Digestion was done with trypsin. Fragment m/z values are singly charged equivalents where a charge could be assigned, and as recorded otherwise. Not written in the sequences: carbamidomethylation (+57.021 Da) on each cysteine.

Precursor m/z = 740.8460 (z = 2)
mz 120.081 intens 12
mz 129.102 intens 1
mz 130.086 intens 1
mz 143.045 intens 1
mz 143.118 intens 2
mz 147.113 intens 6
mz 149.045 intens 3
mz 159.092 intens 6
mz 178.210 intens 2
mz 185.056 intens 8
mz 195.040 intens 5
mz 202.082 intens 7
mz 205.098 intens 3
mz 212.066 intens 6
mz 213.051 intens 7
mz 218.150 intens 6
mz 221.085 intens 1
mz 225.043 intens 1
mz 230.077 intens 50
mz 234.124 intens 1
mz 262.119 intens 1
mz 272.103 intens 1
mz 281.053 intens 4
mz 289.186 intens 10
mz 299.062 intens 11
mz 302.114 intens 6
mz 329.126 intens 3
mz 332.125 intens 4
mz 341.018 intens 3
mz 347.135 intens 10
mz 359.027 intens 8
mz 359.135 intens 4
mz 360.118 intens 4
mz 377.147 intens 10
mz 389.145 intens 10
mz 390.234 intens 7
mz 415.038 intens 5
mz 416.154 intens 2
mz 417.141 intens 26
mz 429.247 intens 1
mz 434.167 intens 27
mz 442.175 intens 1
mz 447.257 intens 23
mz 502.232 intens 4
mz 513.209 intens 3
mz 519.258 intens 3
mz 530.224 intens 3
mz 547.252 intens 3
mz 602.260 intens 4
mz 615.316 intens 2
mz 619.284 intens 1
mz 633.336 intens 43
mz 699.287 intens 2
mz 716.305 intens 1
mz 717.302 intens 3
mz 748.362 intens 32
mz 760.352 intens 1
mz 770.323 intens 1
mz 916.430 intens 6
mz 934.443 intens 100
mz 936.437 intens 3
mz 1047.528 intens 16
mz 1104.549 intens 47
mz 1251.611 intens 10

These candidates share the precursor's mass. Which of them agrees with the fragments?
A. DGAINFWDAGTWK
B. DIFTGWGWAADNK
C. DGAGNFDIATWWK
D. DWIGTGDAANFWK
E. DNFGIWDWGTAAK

DNFGIWDWGTAAK (E). Looking at matched b and y ions, we get 1 for A, 1 for B, 1 for C, 2 for D and 15 for E.

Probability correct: 99%
Peak assignments:
m/z 147.113: y1
m/z 218.150: y2
m/z 289.186: y3
m/z 390.234: y4
m/z 447.257: y5
m/z 633.336: y6
m/z 748.362: y7
m/z 934.443: y8
m/z 1047.528: y9
m/z 1104.549: y10
m/z 1251.611: y11
m/z 230.077: b2
m/z 377.147: b3
m/z 434.167: b4
m/z 547.252: b5
m/z 129.102: y1-H2O
m/z 130.086: y1-NH3
m/z 429.247: y5-H2O
m/z 916.430: y8-H2O
m/z 212.066: b2-H2O
m/z 213.051: b2-NH3
m/z 359.135: b3-H2O
m/z 360.118: b3-NH3
m/z 416.154: b4-H2O
m/z 417.141: b4-NH3
m/z 530.224: b5-NH3
m/z 716.305: b6-NH3
m/z 202.082: a2
m/z 519.258: a5
m/z 205.098: internal FG
m/z 234.124: internal NF-CO
m/z 262.119: internal NF
m/z 302.114: internal WD
m/z 120.081: imm. F
m/z 159.092: imm. W